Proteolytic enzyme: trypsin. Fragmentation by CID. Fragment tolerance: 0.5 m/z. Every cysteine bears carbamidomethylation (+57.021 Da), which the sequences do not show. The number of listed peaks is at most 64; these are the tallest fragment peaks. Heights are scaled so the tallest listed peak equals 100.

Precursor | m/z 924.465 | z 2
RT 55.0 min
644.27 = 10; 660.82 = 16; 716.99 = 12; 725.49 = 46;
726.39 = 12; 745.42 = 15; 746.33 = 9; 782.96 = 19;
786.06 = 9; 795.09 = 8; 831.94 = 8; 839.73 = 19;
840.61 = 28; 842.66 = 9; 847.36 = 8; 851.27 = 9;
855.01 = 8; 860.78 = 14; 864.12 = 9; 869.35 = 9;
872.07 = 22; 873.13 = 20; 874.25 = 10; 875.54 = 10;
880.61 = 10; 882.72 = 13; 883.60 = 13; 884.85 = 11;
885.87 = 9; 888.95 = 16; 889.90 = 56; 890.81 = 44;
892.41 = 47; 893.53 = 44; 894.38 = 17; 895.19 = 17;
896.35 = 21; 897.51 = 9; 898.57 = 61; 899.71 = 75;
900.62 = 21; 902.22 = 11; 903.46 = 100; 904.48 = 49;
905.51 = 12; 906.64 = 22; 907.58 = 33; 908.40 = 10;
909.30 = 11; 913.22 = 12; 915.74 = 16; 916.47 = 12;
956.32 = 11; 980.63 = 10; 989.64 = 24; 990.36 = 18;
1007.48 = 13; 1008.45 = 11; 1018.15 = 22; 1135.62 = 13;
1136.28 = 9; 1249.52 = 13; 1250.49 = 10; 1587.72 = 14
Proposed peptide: GLIDEANQDFTNRINK (99%)
Chemical formula: C78H126N24O28
Calculated mass: 1846.9173 Da
Matched intensity: 20%
Backbone bonds with an ion: 10 of 15
Precursor neutral mass: 1846.915 Da
Assigned peaks:
644.27 = 10 (y5); 660.82 = 16 (y11^2); 716.99 = 12 (n/a); 725.49 = 46 (y12^2);
726.39 = 12 (n/a); 745.42 = 15 (y6); 746.33 = 9 (y6+i); 782.96 = 19 (y13^2);
786.06 = 9 (n/a); 795.09 = 8 (n/a); 831.94 = 8 (n/a); 839.73 = 19 (n/a);
840.61 = 28 (n/a); 842.66 = 9 (n/a); 847.36 = 8 (n/a); 851.27 = 9 (n/a);
855.01 = 8 (n/a); 860.78 = 14 (n/a); 864.12 = 9 (n/a); 869.35 = 9 (n/a);
872.07 = 22 (n/a); 873.13 = 20 (n/a); 874.25 = 10 (n/a); 875.54 = 10 (y7-NH3);
880.61 = 10 (n/a); 882.72 = 13 (n/a); 883.60 = 13 (n/a); 884.85 = 11 (n/a);
885.87 = 9 (n/a); 888.95 = 16 (n/a); 889.90 = 56 (n/a); 890.81 = 44 (n/a);
892.41 = 47 (y7); 893.53 = 44 (n/a); 894.38 = 17 (n/a); 895.19 = 17 (n/a);
896.35 = 21 (n/a); 897.51 = 9 (n/a); 898.57 = 61 (n/a); 899.71 = 75 (n/a);
900.62 = 21 (n/a); 902.22 = 11 (n/a); 903.46 = 100 (n/a); 904.48 = 49 (n/a);
905.51 = 12 (n/a); 906.64 = 22 (n/a); 907.58 = 33 (n/a); 908.40 = 10 (n/a);
909.30 = 11 (n/a); 913.22 = 12 (n/a); 915.74 = 16 (p-H2O^2); 916.47 = 12 (n/a);
956.32 = 11 (b9); 980.63 = 10 (n/a); 989.64 = 24 (n/a); 990.36 = 18 (n/a);
1007.48 = 13 (y8); 1008.45 = 11 (n/a); 1018.15 = 22 (n/a); 1135.62 = 13 (y9);
1136.28 = 9 (n/a); 1249.52 = 13 (y10); 1250.49 = 10 (y10+i); 1587.72 = 14 (b14)